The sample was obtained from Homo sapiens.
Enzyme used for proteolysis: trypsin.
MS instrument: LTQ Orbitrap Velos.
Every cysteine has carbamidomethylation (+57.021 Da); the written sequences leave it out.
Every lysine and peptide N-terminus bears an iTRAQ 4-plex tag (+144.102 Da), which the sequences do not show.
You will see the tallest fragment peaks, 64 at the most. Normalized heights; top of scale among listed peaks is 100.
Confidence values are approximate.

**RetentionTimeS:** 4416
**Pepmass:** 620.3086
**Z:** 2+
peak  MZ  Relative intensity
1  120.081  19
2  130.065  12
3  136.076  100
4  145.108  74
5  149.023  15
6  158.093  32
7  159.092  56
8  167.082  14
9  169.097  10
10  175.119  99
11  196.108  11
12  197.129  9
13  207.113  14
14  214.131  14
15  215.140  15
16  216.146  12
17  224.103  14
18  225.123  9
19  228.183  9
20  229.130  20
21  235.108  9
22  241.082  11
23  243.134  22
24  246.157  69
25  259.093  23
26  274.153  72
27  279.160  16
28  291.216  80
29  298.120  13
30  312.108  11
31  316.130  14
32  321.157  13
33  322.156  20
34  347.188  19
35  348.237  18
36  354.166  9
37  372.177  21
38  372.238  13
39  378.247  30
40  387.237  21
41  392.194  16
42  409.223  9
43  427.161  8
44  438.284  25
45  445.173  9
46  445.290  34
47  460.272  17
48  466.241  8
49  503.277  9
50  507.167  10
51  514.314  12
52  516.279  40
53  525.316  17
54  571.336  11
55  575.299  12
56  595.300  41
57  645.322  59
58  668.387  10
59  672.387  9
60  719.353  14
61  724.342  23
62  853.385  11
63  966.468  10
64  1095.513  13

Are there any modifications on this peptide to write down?
The answer is no.

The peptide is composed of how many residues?
Peptide length = 8 residues.

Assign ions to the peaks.
y1 at 175.12 | y2 at 246.16 | y3 at 409.22 | y4 at 595.30 | y5 at 724.34 | y6 at 853.39 | y7 at 966.47 | b1 at 274.15 | b2 at 387.24 | b3 at 516.28 | b4 at 645.32 | y1-NH3 at 158.09 | y2-NH3 at 229.13 | y3-NH3 at 392.19 | internal-YA-CO at 207.11 | internal-LE-CO at 215.14 | internal-LE-H2O at 225.12 | internal-YA at 235.11 | internal-EE-H2O at 241.08 | internal-LE at 243.13 | internal-EE at 259.09 | internal-EW-H2O at 298.12 | internal-EW at 316.13 | internal-LEE-H2O at 354.17 | internal-LEE at 372.18 | internal-EEW-H2O at 427.16 | internal-EEW at 445.17 | Y immonium at 136.08 | W immonium at 159.09 | cleaved tag at 145.11

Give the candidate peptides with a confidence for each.
ELEEWYAR
Certainty: 0.99